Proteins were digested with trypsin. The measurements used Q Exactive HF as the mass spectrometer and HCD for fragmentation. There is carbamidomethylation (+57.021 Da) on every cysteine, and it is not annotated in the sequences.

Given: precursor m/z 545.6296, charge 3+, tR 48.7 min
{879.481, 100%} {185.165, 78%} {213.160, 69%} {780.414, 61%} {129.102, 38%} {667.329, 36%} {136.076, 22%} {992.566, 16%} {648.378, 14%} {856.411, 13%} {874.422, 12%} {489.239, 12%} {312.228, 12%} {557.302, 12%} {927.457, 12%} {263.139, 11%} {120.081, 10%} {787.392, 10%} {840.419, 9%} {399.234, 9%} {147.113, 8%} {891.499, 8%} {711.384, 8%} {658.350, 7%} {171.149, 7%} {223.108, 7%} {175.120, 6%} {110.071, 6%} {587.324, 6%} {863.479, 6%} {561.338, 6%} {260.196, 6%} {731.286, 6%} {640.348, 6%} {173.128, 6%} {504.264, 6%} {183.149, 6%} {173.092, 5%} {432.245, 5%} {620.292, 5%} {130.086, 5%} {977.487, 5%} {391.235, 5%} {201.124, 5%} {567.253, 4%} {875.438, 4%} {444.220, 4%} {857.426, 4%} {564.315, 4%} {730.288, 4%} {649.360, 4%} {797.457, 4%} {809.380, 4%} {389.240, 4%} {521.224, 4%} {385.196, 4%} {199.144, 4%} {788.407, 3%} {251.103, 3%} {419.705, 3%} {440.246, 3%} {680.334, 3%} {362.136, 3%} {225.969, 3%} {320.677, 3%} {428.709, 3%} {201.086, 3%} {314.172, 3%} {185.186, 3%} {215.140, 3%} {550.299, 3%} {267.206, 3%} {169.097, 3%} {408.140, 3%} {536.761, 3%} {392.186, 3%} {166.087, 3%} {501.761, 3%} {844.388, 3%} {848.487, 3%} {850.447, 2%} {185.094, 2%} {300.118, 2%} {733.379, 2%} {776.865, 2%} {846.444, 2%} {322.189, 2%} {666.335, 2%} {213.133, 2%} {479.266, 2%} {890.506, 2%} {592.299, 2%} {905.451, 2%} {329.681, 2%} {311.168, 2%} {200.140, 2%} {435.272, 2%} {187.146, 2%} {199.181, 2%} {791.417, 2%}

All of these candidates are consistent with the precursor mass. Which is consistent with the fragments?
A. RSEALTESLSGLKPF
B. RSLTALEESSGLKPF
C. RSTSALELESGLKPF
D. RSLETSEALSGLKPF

It is A, RSEALTESLSGLKPF. How many b and y ions match? 12 for A, 5 for B, 6 for C and 7 for D.

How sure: near certain
Fragment assignments: 120.08 (F immonium), 166.09 (y1), 263.14 (y2), 320.68 (b6-H2O++), 329.68 (b6++), 385.20 (b7-H2O++), 391.24 (y3), 428.71 (b8-H2O++), 444.22 (b4), 557.30 (b5), 561.34 (y5), 587.32 (y11-H2O++), 640.35 (b6-H2O), 648.38 (y6), 658.35 (b6), 787.39 (b7), 848.49 (y8), 856.41 (b8-H2O), 874.42 (b8)